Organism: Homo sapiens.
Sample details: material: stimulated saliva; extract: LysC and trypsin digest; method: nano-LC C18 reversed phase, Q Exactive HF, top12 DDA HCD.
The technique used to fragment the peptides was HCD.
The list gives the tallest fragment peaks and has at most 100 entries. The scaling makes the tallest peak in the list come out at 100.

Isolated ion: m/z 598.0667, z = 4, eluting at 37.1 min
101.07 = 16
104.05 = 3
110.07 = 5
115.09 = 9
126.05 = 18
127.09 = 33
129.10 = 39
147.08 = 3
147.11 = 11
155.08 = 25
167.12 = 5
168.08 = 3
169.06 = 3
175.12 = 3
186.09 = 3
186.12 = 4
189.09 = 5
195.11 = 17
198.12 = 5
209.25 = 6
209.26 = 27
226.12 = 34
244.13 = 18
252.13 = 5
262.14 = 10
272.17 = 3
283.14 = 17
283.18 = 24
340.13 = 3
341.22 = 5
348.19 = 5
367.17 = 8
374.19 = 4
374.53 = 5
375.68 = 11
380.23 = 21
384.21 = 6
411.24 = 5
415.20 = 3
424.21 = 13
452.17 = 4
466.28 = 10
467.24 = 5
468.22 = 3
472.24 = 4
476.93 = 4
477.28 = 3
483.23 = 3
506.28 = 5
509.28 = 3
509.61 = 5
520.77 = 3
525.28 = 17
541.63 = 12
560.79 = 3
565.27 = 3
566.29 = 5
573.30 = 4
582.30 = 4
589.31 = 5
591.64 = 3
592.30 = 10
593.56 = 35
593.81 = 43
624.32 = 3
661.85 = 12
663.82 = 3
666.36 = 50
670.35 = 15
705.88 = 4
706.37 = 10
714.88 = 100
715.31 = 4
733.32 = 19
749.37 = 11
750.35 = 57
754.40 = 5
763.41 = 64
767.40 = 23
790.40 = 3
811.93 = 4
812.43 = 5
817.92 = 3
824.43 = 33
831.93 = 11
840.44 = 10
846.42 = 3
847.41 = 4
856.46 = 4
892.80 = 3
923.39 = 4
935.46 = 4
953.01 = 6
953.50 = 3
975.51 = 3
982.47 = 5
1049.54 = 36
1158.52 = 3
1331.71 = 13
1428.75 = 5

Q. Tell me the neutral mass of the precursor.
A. It comes to 2388.238 Da, via (m/z − 1.00728) × 4.

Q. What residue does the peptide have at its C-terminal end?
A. Lysine, i.e. K.

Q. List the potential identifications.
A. QGGNKPQGPPPPGKPQGPPPQGGSK
Probability: 99%

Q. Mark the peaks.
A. {"101.07": "a1", "127.09": "internal-GP-28", "129.10": "y1-18", "147.11": "y1", "155.08": "internal-GP", "167.12": "internal-PP-28", "168.08": "b2-18", "169.06": "b2-17", "186.09": "b2", "186.12": "internal-GK", "195.11": "internal-PP", "198.12": "internal-PQ-28", "226.12": "internal-PQ", "252.13": "internal-GPP", "283.14": "b6-17^2+", "283.18": "internal-PGK", "340.13": "b4-17", "348.19": "y4", "375.68": "b8-17^2+", "380.23": "internal-PPGK", "384.21": "y8^2+", "411.24": "internal-KPQG", "424.21": "b9-17^2+", "467.24": "b5-18", "468.22": "b5-17", "472.24": "b10-18^2+", "476.93": "y15^3+", "477.28": "internal-PPPGK", "509.28": "y16^3+", "509.61": "y16^3+ 13C", "520.77": "b11-18^2+", "525.28": "y11^2+", "573.30": "y6", "582.30": "b6", "589.31": "y12^2+", "593.56": "precursor-18^4+", "593.81": "precursor-17^4+", "661.85": "b14-18^2+", "666.36": "y14^2+", "670.35": "y7", "705.88": "y15-18^2+", "706.37": "y15-17^2+", "714.88": "y15^2+", "749.37": "b8-18", "750.35": "b8-17", "754.40": "y24^3+", "763.41": "y16^2+", "767.40": "y8", "824.43": "y9", "831.93": "y18-17^2+", "840.44": "y18^2+", "846.42": "b9-18", "847.41": "b9-17", "935.46": "y10-17", "953.01": "y20^2+", "1049.54": "y11", "1331.71": "y14", "1428.75": "y15"}

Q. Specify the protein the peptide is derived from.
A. Basic salivary proline-rich protein 2 (PRB2, P02812), residues 269 to 293.